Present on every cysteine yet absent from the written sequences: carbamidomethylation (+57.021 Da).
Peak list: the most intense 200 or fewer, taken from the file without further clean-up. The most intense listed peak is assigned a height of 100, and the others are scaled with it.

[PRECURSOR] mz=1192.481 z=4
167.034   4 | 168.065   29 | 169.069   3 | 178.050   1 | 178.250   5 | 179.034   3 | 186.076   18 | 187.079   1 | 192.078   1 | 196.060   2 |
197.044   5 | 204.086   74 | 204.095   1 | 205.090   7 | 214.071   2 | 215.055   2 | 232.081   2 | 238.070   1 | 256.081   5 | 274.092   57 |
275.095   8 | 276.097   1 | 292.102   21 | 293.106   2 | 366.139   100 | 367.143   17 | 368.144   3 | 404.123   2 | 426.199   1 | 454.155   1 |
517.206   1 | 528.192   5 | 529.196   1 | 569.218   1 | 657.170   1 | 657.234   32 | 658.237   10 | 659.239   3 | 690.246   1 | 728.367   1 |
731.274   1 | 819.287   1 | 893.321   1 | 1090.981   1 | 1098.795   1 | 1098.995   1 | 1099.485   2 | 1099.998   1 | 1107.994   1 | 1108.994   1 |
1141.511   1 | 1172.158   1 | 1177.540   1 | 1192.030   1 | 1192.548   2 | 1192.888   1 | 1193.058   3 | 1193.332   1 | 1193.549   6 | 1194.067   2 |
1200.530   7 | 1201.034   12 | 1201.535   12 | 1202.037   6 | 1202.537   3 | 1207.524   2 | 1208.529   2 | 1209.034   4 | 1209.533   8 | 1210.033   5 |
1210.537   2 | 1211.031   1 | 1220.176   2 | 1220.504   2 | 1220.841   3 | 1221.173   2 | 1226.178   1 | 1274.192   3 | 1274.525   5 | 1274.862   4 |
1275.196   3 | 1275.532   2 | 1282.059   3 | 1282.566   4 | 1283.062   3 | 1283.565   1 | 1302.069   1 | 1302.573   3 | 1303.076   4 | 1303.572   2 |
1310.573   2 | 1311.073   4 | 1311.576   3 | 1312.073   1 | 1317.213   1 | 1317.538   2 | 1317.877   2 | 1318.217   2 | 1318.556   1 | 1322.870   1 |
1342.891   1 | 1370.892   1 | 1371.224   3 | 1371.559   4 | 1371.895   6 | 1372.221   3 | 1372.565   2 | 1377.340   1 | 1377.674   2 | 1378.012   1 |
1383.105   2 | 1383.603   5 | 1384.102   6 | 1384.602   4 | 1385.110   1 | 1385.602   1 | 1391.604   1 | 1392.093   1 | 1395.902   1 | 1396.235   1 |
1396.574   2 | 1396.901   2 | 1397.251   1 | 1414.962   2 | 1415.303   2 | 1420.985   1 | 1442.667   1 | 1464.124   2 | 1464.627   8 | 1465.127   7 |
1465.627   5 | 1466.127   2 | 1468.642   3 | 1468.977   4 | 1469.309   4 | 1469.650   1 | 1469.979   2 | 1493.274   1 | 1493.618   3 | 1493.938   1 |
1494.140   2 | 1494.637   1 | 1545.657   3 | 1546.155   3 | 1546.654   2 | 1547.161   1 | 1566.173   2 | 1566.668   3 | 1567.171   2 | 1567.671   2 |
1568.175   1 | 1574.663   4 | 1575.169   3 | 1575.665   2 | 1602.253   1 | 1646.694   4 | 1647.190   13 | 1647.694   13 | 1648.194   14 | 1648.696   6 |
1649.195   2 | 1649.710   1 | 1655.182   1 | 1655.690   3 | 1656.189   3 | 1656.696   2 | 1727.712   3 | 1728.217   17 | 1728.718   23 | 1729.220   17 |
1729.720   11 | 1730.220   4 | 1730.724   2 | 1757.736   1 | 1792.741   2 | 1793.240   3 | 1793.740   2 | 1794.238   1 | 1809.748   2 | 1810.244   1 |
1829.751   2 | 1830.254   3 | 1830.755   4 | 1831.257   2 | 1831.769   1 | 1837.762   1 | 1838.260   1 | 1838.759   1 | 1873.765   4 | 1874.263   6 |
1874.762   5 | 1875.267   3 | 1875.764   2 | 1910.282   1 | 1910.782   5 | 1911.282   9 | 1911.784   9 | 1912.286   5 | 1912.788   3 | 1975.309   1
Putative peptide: no confident match

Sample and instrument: The sample material stems from Homo sapiens. Sample details: material: blood plasma IgG; clinical group: healthy control. Protein cleavage by trypsin. Spectra from Orbitrap Fusion Lumos, fragmentation method HCD.